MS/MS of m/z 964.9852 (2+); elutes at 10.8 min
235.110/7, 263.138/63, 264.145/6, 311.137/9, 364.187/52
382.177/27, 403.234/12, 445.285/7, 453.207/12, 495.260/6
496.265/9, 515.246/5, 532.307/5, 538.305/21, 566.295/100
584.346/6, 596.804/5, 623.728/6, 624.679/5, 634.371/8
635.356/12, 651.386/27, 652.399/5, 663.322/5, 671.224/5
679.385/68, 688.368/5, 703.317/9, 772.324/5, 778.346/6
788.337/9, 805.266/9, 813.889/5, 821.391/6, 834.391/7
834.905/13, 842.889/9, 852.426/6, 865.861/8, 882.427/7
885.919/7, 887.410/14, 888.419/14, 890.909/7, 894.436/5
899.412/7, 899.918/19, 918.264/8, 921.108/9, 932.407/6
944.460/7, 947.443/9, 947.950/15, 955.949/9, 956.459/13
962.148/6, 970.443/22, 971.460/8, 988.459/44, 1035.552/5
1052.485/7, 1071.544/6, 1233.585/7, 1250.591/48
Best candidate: AYFIAIPTSAGTGSEVTPF
Probability correct: 99%
Close rivals: none close
Error: -0.5 ppm; Intensity explained: 52%; Bonds covered: 9 of 18; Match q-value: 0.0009; Taxon: Acetivibrio thermocellus; Peptide ends: one end was not made by the enzyme; Order taken from the database: A1-Y2, P7-T8, S9-A10, G11-V16, P18-F19
Ion assignments:
b2	235.110
y2	263.138
int YF	311.137
y3	364.187
b3	382.177
b4	495.260
int PTSAGT	515.246
a5	538.305
b5	566.295
a6	651.386
b6	679.385
y9	894.436
y10-H2O	947.443
prec-NH3++	956.459
b10	1035.552
y11	1052.485
y13	1250.591

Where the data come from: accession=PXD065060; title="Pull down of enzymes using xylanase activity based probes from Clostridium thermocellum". The sample was taken from Acetivibrio thermocellus DSM 2360. Secretome incubated with biotin probe, acetone precipitation, streptavidin magnetic bead capture, on-bead trypsin digestion in TEAB, EvoTip, timsTOF HT LC-MS/MS. Sample conditions: strain: DSM 2360; material: secretome; medium: MTC medium with cellobiose; treatment: vehicle (DMSO). Protease: trypsin. Acquisition was done on timsTOF HT.